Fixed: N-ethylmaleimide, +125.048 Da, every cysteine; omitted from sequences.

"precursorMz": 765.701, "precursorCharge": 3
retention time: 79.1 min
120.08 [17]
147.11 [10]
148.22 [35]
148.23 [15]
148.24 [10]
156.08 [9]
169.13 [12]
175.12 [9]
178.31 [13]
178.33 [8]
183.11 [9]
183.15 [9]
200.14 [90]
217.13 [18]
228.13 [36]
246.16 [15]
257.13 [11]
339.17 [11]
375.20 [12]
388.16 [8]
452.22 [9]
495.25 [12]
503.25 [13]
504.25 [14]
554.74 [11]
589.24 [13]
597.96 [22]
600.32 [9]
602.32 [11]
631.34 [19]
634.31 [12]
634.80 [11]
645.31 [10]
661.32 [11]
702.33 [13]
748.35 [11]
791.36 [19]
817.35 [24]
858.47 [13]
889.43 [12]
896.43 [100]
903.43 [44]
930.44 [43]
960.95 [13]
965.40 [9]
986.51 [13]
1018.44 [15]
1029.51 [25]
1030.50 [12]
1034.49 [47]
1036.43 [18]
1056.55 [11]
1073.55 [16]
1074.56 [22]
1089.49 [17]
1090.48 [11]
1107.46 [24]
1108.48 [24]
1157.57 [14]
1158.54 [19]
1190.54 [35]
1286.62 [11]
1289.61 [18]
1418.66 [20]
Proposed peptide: NIFEPLYEVTADPSSHPELH
Match probability: 99%
Modified residues: none
Chemical formula: C104H151N25O34
Theoretical neutral mass: 2294.0855 Da
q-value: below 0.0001
Neutral mass: 2294.081 Da
Peptide ends: one end was not made by the enzyme
Order not shown by the fragments: N1-I2, P5-L6, A11-D12, P13-H16, P17-L19
Peak assignments: F immonium (120.08); y1+ (156.08); a2+ (200.14); b2+ (228.13); b3+ (375.20); y8++ (452.22); y4+ (495.25); int. EPLY (503.25); b4+ (504.25); int. PLYEV (602.32); y12++ (645.31); y14++ (791.36); y16++ (896.43); y8+ (903.43); y17++ (960.95); y18++ (1034.49); y10+ (1089.49); y11+ (1190.54); y12+ (1289.61); y13+ (1418.66)

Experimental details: The study covers Yarrowia lipolytica and Rhodotorula toruloides. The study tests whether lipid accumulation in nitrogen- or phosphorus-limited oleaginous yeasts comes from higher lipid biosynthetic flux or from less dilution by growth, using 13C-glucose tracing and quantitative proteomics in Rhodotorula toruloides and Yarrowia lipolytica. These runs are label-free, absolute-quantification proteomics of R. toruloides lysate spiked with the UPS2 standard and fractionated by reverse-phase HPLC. Conditions of this sample: strain: IFO0880; material: cells; method: label-free data-dependent acquisition, Orbitrap Fusion Lumos. Peptides were produced with trypsin as the protease. Frag. method: HCD.